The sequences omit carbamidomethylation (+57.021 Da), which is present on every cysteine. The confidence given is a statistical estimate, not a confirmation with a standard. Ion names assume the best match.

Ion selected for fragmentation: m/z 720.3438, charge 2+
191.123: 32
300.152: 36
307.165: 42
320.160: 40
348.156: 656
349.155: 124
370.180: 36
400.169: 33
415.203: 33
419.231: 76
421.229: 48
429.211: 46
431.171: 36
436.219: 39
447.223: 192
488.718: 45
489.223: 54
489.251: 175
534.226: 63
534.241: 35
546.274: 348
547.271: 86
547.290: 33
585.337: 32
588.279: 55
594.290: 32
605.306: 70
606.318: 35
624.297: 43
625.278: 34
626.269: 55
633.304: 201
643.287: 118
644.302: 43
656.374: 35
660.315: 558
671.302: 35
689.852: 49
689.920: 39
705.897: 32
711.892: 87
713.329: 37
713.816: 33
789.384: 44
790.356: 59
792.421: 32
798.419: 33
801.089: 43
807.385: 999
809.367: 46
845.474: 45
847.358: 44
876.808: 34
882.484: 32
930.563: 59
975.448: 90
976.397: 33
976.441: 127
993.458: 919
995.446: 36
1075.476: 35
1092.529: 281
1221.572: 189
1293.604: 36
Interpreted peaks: 320.16 is a3, 348.16 is b3, 400.17 is internal GPNM, 419.23 is a4, 429.21 is b4-H2O, 447.22 is b4, 488.72 is y8-NH3^2, 489.22 is y8-NH3^2 M+1, 489.25 is y4, 546.27 is y5, 547.27 is internal VWFN, 605.31 is a5, 633.30 is b5, 643.29 is y6-NH3, 660.32 is y6, 790.36 is y7-NH3, 807.39 is y7, 976.44 is y8-NH3, 993.46 is y8, 1092.53 is y9, 1221.57 is y10
Best match: FAEVWFNGPNMK (prob. 99%)
Molecular formula: C68H94N16O17S | Monoisotopic mass: 1438.6704 Da | Bonds covered: 7 of 11 | Precursor neutral mass: 1438.673 Da | Order not shown by the fragments: F1-A2, P9-K12

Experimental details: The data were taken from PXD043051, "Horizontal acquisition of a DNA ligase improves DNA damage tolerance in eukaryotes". This sample is of Adineta vaga origin. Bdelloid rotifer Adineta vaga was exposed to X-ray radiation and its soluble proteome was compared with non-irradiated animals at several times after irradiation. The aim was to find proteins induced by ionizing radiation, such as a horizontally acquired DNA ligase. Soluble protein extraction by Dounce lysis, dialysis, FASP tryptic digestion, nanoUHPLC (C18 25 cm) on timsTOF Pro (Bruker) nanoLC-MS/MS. Protease used: trypsin. Spectra were acquired on timsTOF Pro.